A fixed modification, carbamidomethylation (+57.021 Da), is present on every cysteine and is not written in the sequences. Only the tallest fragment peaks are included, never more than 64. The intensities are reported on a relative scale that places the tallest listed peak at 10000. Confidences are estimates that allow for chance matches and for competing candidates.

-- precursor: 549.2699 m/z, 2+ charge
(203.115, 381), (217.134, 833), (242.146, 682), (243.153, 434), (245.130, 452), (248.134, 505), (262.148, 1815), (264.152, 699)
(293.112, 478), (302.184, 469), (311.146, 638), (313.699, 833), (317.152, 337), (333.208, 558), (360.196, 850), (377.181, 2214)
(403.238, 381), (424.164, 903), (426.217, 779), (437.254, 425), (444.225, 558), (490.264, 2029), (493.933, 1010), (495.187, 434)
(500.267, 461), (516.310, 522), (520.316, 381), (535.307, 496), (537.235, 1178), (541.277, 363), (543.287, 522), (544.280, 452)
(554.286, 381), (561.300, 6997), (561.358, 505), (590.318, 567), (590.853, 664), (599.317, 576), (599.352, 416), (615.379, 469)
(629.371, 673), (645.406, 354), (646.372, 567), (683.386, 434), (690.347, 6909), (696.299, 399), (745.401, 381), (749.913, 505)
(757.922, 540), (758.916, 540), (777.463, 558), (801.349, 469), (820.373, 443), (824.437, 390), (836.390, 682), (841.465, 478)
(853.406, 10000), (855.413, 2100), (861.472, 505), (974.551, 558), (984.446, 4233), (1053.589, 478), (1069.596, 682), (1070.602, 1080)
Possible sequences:
* LMYEALDSR, probability 0.99
Modified residues: none
Elemental formula: C47H76N12O16S
Precursor error: +2.7 ppm
Backbone bonds with an ion: 7 of 8
Precursor neutral mass: 1096.525 Da
Order not shown by the fragments: S8-R9
Labelled peaks: 262.148 -> y2 +SR, 377.181 -> y3 +D, 490.264 -> y4 +L, 561.300 -> y5 +A, 690.347 -> y6 +E, 853.406 -> y7 +Y, 984.446 -> y8 +M, 245.130 -> b2 +LM, 537.235 -> b4 +YE, 836.390 -> b7 +ALD, 543.287 -> y5-18, 544.280 -> y5-17, 217.134 -> a2, 293.112 -> internal YE

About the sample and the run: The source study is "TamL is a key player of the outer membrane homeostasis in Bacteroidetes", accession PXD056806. The sample was taken from Flavobacterium johnsoniae. Experimental condition: medium: CYE medium. The protease used was trypsin. The experiment used timsTOF Pro as its mass spectrometer.